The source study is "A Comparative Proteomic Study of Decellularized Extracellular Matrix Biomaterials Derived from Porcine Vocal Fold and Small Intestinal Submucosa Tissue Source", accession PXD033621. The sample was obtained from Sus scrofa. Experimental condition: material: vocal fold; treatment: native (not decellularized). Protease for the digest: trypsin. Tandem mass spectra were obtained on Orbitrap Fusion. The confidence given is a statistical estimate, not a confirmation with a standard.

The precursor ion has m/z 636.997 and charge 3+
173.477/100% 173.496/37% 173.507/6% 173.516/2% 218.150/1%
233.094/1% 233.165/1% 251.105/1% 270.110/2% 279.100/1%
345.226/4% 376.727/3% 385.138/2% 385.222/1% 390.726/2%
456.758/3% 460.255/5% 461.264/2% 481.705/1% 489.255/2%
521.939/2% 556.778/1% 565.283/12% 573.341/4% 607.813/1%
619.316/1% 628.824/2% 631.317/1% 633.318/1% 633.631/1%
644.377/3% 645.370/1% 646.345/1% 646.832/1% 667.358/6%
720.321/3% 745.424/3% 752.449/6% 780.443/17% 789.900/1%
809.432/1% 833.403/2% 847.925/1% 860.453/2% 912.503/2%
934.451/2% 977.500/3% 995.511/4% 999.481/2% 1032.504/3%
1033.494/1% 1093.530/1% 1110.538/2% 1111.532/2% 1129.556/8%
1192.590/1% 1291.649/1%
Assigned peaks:
internal PGD 270.11
y3 345.23
internal PGDD 385.14
b3 385.22
b7²⁺ 390.73
y4 460.26
y11²⁺ 565.28
y5 573.34
b12²⁺ 633.32
y6 644.38
b6 667.36
y7 745.42
a7 752.45
b7 780.44
y8 860.45
y10 1032.50
y11 1129.56
Possible identities:
* VERPQGIPGDDTALN[Deamidated]GIR (confidence 98%)
Mods: deamidation on N15; Chemical formula: C80H133N25O29; Theoretical neutral mass: 1907.9701 Da; Explained intensity: 28%; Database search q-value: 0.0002; Observed mass: 1907.969 Da; Residues whose order the peaks leave open: V1-R3, P4-G6, G9-D10, G16-R18